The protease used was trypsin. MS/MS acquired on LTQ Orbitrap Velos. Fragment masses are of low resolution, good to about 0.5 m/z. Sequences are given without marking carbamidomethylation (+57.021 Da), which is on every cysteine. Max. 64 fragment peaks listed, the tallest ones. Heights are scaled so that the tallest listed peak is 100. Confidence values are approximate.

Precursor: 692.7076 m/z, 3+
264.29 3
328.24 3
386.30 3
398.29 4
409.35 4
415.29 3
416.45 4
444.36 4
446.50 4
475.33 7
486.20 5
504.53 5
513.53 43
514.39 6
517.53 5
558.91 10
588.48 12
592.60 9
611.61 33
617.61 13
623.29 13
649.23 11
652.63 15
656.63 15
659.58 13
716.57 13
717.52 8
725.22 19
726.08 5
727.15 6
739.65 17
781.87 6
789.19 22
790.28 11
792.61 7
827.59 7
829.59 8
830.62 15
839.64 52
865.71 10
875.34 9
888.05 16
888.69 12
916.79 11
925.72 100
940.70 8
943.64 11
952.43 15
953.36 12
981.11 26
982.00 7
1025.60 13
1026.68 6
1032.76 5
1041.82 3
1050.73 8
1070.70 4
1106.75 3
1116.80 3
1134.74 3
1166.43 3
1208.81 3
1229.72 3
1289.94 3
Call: none found
Measured neutral mass: 2075.101 Da